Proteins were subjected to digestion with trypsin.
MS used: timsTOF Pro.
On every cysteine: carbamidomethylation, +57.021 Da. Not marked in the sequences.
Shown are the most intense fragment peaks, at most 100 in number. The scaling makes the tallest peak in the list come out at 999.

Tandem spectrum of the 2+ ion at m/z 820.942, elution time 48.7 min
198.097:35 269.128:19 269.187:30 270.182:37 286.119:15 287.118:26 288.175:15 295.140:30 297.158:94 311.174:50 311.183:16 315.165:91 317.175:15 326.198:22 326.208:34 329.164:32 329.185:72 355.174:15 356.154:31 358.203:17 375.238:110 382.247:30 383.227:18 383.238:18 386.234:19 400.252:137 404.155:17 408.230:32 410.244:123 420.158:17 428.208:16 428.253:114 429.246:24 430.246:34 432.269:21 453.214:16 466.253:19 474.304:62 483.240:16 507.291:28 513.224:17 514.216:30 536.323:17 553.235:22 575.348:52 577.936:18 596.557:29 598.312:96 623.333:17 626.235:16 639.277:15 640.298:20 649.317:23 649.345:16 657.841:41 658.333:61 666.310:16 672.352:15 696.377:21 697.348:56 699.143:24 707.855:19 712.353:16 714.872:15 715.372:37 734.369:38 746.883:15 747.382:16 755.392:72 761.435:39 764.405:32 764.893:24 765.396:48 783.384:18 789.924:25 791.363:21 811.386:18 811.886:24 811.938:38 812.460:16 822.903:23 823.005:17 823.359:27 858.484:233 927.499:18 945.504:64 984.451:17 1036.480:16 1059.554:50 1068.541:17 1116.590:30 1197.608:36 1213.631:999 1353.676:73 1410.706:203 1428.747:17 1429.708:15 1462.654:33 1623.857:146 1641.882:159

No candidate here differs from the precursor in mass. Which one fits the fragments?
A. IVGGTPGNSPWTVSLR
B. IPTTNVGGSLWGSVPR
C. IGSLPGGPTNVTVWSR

IVGGTPGNSPWTVSLR, listed as A. How many b and y ions does each candidate match? 18 for A, 1 for B and 3 for C.

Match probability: 0.99
Annotation: 270.182 [b3], 315.165 [internal VGGT], 358.203 [y3-NH3], 375.238 [y3], 410.244 [b5-H2O], 428.253 [b5], 453.214 [internal PGNSP], 474.304 [y4], 507.291 [b6-H2O], 575.348 [y5], 598.312 [y11-H2O^2], 649.317 [y12-NH3^2], 657.841 [y12^2], 696.377 [b8], 714.872 [y14^2], 755.392 [y15-H2O^2], 761.435 [y6], 764.405 [y15^2], 765.396 [b9-H2O], 783.384 [b9], 811.938 [p-H2O^2], 858.484 [y7], 927.499 [y8-H2O], 945.504 [y8], 1059.554 [y9], 1116.590 [y10], 1213.631 [y11], 1353.676 [b14], 1410.706 [y14-H2O], 1428.747 [y14]